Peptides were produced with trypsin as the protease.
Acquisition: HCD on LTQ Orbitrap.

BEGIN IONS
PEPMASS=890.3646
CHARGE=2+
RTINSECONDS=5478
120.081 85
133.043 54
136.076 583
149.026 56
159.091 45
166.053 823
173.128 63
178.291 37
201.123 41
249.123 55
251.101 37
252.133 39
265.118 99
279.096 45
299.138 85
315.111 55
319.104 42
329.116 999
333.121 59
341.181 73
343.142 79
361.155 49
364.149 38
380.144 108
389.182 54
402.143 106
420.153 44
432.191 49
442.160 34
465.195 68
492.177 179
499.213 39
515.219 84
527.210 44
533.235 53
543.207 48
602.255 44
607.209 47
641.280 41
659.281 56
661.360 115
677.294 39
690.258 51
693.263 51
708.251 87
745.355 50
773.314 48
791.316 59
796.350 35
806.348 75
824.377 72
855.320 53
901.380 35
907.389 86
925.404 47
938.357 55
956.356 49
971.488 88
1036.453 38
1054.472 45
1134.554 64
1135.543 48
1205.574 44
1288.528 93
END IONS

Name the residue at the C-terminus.
The residue is methionine (M).

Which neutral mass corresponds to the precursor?
The value is 1778.715 Da, the product of (m/z − 1.00728) and 2.

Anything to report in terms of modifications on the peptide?
Yes, this peptide carries carbamidomethylation on C3 and oxidation on M15.

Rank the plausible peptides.
LSC(+57.02)ATSGFTFTDYYM(+15.99)
ID confidence: 0.99
Could also be: none

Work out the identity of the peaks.
y2: 329.116
y1: 166.053
Imm-Y: 136.076
y3: 492.177
internal-TDY: 380.144
y2-CH4SO: 265.118
b12: 1288.528
y5: 708.251
b9-H2O: 907.389
Imm-F: 120.081
b5-H2O: 515.219
b3-H2O: 343.142
b8-H2O: 806.348
internal-TFTD: 465.195
a2: 173.128
internal-C(+57.02)AT: 333.121
b7-H2O: 659.281
y7-H2O: 938.357
internal-C(+57.02)AT-H2O: 315.111
internal-FT: 249.123
Imm-C(cam): 133.043
b5: 533.235
y6: 855.320
b4: 432.191
b3: 361.155
y7: 956.356
y4-CH4SO: 543.207
y4: 607.209
b9: 925.404
b10-H2O: 1054.472
internal-DY: 279.096
b6-H2O: 602.255
internal-SC(+57.02)AT: 420.153
internal-FTDY: 527.210
internal-SC(+57.02)A: 319.104
b2: 201.123
b7: 677.294
internal-FTD: 364.149
internal-DY-CO: 251.101
internal-DYY: 442.160

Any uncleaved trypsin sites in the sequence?
Zero.

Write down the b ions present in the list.
b2, b3, b4, b5, b7, b9 and b12.

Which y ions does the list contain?
y1, y2, y3, y4, y5, y6 and y7.

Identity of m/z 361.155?
That's b3 at m/z 361.155, in other words the first 3 residues (LSC), charge 1+.